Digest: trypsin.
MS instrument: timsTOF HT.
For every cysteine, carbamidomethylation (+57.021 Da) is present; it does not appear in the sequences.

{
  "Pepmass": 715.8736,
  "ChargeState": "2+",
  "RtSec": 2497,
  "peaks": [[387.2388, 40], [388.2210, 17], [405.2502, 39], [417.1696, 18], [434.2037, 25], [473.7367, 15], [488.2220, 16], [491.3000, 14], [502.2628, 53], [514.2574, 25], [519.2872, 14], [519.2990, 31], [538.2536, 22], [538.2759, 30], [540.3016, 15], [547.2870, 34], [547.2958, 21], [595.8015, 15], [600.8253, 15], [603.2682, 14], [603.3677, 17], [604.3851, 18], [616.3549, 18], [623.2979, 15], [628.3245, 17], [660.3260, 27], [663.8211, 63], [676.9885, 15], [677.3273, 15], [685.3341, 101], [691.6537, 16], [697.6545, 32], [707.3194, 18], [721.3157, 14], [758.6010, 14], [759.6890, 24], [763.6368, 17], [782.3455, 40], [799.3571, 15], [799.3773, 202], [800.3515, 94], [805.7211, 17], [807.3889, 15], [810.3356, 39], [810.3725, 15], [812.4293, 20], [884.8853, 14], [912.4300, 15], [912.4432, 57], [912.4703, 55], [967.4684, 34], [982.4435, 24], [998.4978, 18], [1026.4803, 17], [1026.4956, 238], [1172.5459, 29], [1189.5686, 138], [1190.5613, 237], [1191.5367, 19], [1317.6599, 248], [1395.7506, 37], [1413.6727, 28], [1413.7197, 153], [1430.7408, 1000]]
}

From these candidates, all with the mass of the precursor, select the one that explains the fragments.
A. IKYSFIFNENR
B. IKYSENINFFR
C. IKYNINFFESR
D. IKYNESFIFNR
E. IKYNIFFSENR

IKYNINFFESR, option C.

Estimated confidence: 99%
What each peak is: 387.2388 = b3-H2O, 388.2210 = b3-NH3, 405.2502 = b3, 491.3000 = a4, 502.2628 = b4-NH3, 519.2872 = b4, 538.2536 = y4, 685.3341 = y5, 782.3455 = y6-NH3, 799.3773 = y6, 912.4703 = y7, 1026.4956 = y8, 1172.5459 = y9-NH3, 1189.5686 = y9, 1317.6599 = y10, 1430.7408 = parent